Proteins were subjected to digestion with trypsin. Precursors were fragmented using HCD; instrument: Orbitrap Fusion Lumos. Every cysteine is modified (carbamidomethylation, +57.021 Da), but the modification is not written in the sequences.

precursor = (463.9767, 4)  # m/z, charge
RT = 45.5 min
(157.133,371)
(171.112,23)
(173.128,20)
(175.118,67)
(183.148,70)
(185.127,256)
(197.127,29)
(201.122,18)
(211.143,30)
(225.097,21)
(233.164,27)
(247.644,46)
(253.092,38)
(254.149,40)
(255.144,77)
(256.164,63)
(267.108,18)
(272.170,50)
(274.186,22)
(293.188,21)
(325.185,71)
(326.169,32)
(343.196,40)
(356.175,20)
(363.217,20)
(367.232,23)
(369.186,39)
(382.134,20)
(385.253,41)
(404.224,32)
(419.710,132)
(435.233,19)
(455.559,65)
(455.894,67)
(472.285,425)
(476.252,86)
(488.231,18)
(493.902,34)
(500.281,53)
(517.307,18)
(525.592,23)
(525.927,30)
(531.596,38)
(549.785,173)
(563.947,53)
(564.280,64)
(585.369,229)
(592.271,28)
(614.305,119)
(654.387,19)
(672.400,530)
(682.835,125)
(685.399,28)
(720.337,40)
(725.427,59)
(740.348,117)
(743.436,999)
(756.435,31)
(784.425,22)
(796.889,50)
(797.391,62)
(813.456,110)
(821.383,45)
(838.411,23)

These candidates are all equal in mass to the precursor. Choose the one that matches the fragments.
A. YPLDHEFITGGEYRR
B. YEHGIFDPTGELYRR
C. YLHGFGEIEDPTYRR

Answer: A
Ion types: b and y; matched: 15 for A, 3 for B and 4 for C.

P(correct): 99%
Fragment annotation: 549.785 y9(2+) | 419.710 y7(2+) | 682.835 y11(2+) | 614.305 y10(2+) | 740.348 y12(2+) | 476.252 y8(2+) | 455.894 y11(3+) M+1 | 175.118 y1 | 455.559 y11(3+) | 564.280 y14(3+) M+1 | 797.391 y13(2+) M+1 | 563.947 y14(3+) | 796.889 y13(2+) | 247.644 y3(2+) | 821.383 y7-NH3 | 720.337 y6-NH3 | 369.186 y6(2+) | 531.596 y13(3+) | 493.902 y12(3+) | 326.169 int. PLD | 592.271 int. PLDHE | 838.411 y7 | 382.134 int. DHE